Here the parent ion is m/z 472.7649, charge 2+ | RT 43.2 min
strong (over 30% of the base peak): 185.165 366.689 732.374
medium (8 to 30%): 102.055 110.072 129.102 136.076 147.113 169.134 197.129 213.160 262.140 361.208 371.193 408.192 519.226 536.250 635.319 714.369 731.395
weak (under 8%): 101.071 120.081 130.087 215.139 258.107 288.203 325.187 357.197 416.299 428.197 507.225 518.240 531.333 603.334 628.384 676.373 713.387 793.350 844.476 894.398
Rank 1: VLPVQCTGK
Probability: 0.99
Modifications: none
Formula: C41H73N11O12S
Matched intensity: 68%
From protein: Sodium/potassium-transporting ATPase subunit beta-1 (Atp1b1, P14094)
Residues: 209-217
Species: Mus musculus
Observed mass: 943.515 Da
Termini: one end was not made by the enzyme
Order not shown by the fragments: V1-L2, C6-G8
Peak identities: y1 (147.11); y4 (408.19); y5 (536.25); y6 (635.32); y7 (732.37); y7(2+) (366.69); b2 (213.16); y1-18 (129.10); y1-17 (130.09); y5-18 (518.24); y5-17 (519.23); a2 (185.17); internal PV-28 (169.13); internal PV (197.13); internal PVQ (325.19); internal PVQC (428.20); imm Q (101.07)

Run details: The sample comes from Mus musculus. Conditions of this sample: strain: C57BL/10J; extract: SDS lysate, MED FASP LysC and trypsin digest. Peptides were produced with trypsin as the protease. MS instrument: Q Exactive HF | fragmentation: HCD.